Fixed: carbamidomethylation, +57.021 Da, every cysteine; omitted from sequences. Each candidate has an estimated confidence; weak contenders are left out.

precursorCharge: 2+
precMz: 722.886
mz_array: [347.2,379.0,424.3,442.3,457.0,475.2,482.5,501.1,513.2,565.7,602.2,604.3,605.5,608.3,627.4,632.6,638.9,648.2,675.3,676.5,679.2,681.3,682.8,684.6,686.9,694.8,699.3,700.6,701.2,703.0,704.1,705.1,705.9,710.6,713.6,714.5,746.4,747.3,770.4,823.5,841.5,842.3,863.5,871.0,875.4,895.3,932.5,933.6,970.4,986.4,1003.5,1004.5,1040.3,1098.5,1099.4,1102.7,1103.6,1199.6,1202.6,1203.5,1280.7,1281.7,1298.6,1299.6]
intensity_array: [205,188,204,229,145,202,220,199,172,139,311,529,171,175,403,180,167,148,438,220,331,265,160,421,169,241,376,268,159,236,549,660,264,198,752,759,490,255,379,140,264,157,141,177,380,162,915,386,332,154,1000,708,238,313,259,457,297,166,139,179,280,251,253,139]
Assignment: SAALVAGEAAEQTVK
Certainty: 99%
Alternatives: none in contention
Modifications: none
Molecular formula: C61H105N17O23
Theoretical neutral mass: 1443.7569 Da
Explained intensity: 57%
Measured neutral mass: 1443.757 Da
Order taken from the database: none
Assignments: {"347.2": "y3", "424.3": "b5-H2O", "442.3": "b5", "475.2": "y4", "513.2": "b6", "604.3": "y5", "608.3": "y12^2", "675.3": "y6", "679.2": "y14^2", "681.3": "b8-H2O", "699.3": "b8", "713.6": "prec-H2O^2", "746.4": "y7", "747.3": "y7+i", "770.4": "b9", "841.5": "b10", "842.3": "b10+i", "875.4": "y8", "932.5": "y9", "933.6": "y9+i", "970.4": "b11", "1003.5": "y10", "1004.5": "y10+i", "1098.5": "b12", "1099.4": "b12+i", "1102.7": "y11", "1103.6": "y11+i", "1199.6": "b13", "1298.6": "b14", "1299.6": "b14+i"}

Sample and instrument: The sample material stems from Ceratopteris richardii. The sample: run type: fraction series; material: frond extract; extract: native extract, size exclusion chromatography. Digestion of the proteins employed trypsin. MS instrument: Orbitrap Fusion. Expect fragment mass errors of up to 0.5 m/z.